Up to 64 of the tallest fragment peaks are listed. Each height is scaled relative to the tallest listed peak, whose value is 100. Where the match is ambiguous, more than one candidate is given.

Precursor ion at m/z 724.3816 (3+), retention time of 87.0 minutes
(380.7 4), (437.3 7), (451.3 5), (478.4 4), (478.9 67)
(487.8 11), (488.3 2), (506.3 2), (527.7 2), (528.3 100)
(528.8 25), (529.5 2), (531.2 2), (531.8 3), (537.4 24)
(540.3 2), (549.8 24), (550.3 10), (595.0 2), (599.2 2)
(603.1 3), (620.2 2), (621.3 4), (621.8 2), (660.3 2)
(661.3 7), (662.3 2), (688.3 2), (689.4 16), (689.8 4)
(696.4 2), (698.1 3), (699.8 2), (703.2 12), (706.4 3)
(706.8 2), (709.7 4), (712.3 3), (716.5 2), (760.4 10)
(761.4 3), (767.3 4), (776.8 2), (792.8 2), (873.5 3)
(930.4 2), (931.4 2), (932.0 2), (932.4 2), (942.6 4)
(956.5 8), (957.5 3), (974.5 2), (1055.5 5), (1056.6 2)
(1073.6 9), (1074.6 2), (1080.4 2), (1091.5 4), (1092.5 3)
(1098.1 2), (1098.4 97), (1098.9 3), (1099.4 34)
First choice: [TMTpro]-VADAVITVPAYFNDSER
Posterior probability: 99%
Not ruled out: -
Theoretical neutral mass: 2170.1231 Da
Mass error: -0.1 ppm
Backbone bonds with an ion: 9 of 16
Protein's organism: Streptomyces formicae
Observed mass: 2170.123 Da
Residues the ladder does not order: V1-A4, P9-A10, D14-R17
Marked peaks: 487.8: b7²⁺, 506.3: y4, 528.3: b8-H2O²⁺, 537.4: b8²⁺, 549.8: y9²⁺, 620.2: y5, 661.3: b4, 662.3: b4 13C, 703.2: b11²⁺, 706.4: y12²⁺, 760.4: b5, 761.4: b5 13C, 767.3: y6, 873.5: b6, 930.4: y7, 956.5: b7-H2O, 957.5: b7-H2O 13C, 1073.6: b8, 1074.6: b8 13C, 1098.4: y9

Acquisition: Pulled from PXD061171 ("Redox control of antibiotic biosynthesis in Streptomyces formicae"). In terms of species, the sample is from Streptomyces formicae. Sample details: material: whole-cell biomass; medium: SFM agar; time: 5 days growth. Peptides were produced with trypsin as the protease. Fragmentation: CID; instrument: Orbitrap Eclipse. Fragment masses are of low resolution, good to about 0.5 m/z.